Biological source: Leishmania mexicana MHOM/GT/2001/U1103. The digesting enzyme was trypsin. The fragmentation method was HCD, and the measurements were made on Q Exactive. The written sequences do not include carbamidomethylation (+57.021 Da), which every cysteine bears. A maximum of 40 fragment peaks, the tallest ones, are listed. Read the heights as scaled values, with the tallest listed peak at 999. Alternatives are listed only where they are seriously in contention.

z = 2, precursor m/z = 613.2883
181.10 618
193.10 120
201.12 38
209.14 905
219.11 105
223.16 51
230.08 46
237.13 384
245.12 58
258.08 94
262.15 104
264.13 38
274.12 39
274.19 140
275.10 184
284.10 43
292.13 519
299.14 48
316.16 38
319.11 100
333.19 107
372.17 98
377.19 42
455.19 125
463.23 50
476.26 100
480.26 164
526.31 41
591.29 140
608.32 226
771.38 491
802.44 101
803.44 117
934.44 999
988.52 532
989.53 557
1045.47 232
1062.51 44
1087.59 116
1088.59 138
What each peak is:
y2 +SR 262.15
y3 +A 333.19
y4 +F 480.26
y5 +Q 608.32
y6 +Y 771.38
y7 +Y 934.44
y8 +Q 1062.51
b2 +YQ 292.13
b3 +Y 455.19
y2-NH3 245.12
y3-NH3 316.16
y4-NH3 463.23
y5-NH3 591.29
y6-H2O++ 377.19
y8-NH3 1045.47
b2-H2O 274.12
b2-NH3 275.10
a2 264.13
int FA 219.11
Best match: YQYYQFASR
Reliability: confident
Modified residues: none
Chemical formula: C58H76N14O16
Calculated monoisotopic mass: 1224.5564 Da
Mass error: +4.6 ppm
Share of listed intensity explained: 46%
Cleavages seen: 7 of 8
Protein: CNNM transmembrane domain-containing protein (LMXM_18_0140, E9ARF1)
Taxon: Leishmania mexicana
Precursor neutral mass: 1224.562 Da
Residues the ladder does not order: S8-R9